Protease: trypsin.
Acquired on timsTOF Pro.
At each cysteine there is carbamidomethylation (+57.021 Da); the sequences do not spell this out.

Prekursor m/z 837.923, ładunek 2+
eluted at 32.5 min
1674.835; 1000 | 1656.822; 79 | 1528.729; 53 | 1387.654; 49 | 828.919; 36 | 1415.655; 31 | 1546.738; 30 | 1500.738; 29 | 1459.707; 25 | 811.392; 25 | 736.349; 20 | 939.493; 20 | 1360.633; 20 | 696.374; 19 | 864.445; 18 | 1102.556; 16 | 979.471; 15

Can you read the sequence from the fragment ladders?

Precursor: m/z 837.923; charge: 2+; neutral mass: 1673.831 Da.

y ladder, starting at 19.018 for water plus a proton, read from the C-terminus:
y? 696.374: +677.356 = unidentified residues
y? 811.392: +115.018 = D
y? 939.493: +128.101 = K
y? 1102.556: +163.063 = Y
y? 1360.633: +258.077 = perhaps E + E
y? 1459.707: +99.074 = V
y? 1546.738: +87.031 = S
What remains between the final y ion and the whole peptide (MH+)? 128.10 = K

Start at 1.007 (a proton) and follow the b series from the N-terminus:
b? 736.349: +735.342 = unidentified residues
b? 864.445: +128.096 = K
b? 979.471: +115.026 = D
b? 1415.655: +436.184 = unidentified residues
b? 1528.729: +113.074 = L/I
From the last b ion to the whole peptide (MH+ - H2O): 128.10 = K

Combined: KSV[258.077]YKD[436.184]LK. These steps give only the mass of each gap. Read L as L or I.

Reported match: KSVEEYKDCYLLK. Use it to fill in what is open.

- EE: calculated 258.085, observed 258.077
- C(cam)YL: calculated 436.178, observed 436.184
Whole peptide: calculated 1673.833 Da, measured 1673.831.

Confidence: 99%
Fragment ions: 696.374 y5, 811.392 y6, 939.493 y7, 1102.556 y8, 1360.633 y10, 1459.707 y11, 1546.738 y12, 736.349 b6, 864.445 b7, 979.471 b8, 1415.655 b11, 1528.729 b12, 1387.654 a11, 1500.738 a12, 828.919 parent-H2O++, 1674.835 parent